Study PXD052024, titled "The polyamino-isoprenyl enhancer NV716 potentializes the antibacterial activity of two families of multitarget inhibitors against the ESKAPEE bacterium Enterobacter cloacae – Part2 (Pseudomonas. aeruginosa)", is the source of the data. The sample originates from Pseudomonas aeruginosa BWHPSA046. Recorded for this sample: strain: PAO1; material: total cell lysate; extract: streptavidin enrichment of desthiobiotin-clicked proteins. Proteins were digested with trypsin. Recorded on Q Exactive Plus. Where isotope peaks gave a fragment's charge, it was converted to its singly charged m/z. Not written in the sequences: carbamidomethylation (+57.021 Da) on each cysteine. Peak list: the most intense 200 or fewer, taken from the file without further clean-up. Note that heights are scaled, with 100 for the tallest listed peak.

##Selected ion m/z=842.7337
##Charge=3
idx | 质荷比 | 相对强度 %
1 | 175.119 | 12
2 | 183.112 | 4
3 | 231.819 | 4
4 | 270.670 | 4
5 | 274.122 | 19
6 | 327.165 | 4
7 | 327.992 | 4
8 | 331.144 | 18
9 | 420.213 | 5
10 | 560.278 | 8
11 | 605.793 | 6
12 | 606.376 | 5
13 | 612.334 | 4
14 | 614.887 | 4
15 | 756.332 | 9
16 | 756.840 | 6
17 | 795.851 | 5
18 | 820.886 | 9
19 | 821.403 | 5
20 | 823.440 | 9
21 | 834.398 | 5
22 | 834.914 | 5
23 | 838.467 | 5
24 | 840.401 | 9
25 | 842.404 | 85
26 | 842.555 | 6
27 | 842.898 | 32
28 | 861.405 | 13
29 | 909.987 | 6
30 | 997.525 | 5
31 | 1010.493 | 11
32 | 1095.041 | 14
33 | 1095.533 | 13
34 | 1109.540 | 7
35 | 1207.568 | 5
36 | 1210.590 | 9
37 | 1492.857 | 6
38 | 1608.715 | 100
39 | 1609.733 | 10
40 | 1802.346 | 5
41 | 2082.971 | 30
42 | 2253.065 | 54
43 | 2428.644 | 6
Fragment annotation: 1608.715 -> y15+, 2253.065 -> y21+, 2082.971 -> y19+, 274.122 -> b2+, 331.144 -> b3+, 861.405 -> y16++, 175.119 -> y1+, 756.332 -> y14++, 840.401 -> y8+, 756.840 -> y14++ iso1, 997.525 -> b9-H2O+, 795.851 -> y15-H2O++, 821.403 -> prec-CH4SO+++
Possible sequences: {"LCGLTM(+15.99)LLPHGYEGQGPEHSSAR": "90%"}
Chemical formula: C107H168N32O35S2
Precursor mass error: +0.1 ppm
Share of listed intensity explained: 49%
Backbone bonds with an ion: 8 of 22
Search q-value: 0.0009
Neutral mass: 2525.179 Da